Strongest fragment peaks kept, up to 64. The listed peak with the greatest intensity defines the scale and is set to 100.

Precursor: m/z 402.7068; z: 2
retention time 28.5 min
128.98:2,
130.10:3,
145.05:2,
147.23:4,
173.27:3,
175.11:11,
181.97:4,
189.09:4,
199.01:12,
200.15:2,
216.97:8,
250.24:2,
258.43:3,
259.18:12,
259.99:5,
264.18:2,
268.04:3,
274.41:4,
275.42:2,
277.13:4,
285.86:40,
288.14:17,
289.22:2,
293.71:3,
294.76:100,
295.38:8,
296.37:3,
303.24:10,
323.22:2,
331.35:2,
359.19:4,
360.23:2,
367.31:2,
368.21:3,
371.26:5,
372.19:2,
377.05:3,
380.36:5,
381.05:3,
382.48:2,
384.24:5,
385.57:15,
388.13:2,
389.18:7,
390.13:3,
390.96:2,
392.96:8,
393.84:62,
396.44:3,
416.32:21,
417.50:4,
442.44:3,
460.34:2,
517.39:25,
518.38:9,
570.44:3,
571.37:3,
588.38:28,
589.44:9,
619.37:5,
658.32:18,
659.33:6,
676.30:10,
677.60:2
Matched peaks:
y1 175.11
y2 288.14
y4 416.32
y6 676.30
b4 389.18
b5 460.34
b6 517.39
y6-H2O 658.32
precursor-H2O++ 393.84
y4 isotope 417.50
b6 isotope 518.38
Peptide candidates:
* GAEMAGLR: almost certain
Mods: none; Molecular formula: C32H57N11O11S; Theoretical neutral mass: 803.3960 Da; Precursor mass error: +3.8 ppm; Explained intensity: 33%; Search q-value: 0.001; Protein: AAA+ ATPase domain-containing protein (BAE30_07940, A0A1E7YVP0); Location: 49-56; Residues whose order the peaks leave open: G1-A2, E3-M4

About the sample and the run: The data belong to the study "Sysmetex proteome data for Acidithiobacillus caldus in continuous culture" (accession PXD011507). The sample was sourced from Acidithiobacillus caldus. Reference proteome of the acidophilic sulfur-oxidising bacterium Acidithiobacillus caldus grown axenically in continuous culture, part of a biomining project studying planktonic and biofilm cells of single and mixed acidophile cultures on chalcopyrite. Experimental condition: strain: DSM 8584; genome: GCF_000175575.2; setting: axenic continuous culture, 38 °C; medium: Mackintosh basal salt medium with 5 mM potassium tetrathionate, pH 2.0. The protein sample was treated with trypsin for digestion. Fragment spectra were generated by CID and measured on LTQ Orbitrap Elite. The fragment scans are low resolution (about ±0.5 m/z).